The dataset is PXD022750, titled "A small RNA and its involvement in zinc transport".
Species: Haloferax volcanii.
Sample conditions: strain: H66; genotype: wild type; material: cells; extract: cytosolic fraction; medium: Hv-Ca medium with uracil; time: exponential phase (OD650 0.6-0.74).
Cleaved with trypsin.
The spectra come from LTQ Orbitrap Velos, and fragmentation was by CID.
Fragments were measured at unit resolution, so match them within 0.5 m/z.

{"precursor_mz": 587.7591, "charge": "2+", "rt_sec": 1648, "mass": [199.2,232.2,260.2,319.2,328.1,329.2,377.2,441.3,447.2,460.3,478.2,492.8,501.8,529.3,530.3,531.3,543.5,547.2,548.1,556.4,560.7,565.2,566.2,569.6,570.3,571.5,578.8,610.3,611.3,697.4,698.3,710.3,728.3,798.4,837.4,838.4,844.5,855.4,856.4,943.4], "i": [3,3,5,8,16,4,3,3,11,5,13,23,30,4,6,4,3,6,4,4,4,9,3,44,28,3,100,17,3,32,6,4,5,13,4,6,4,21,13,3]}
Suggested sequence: GDFGTSYQSGR
Estimated confidence: 0.99
Calculated monoisotopic mass: 1173.5051 Da
Mass error: -1.2 ppm
Bonds covered: 8 of 10
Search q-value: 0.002
From protein: ABC transporter permease (JK351_14500, A0A8T5D1R1)
Protein's organism: Haloferax volcanii
Observed mass: 1173.504 Da
Ions assigned:
mz,ion
578.8,parent-H2O++
697.4,y6+
501.8,y9++
492.8,y9-H2O++
855.4,y8+
610.3,y5+
478.2,b5+
798.4,y7+
856.4,b8+
447.2,y4+
565.2,b6+
319.2,y3+
547.2,b6-H2O+
698.3,y6+ iso1
460.3,b5-H2O+
728.3,b7+
837.4,y8-H2O+
710.3,b7-H2O+
566.2,b6+ iso1
377.2,b4+
611.3,y5+ iso1
943.4,b9+
232.2,y2+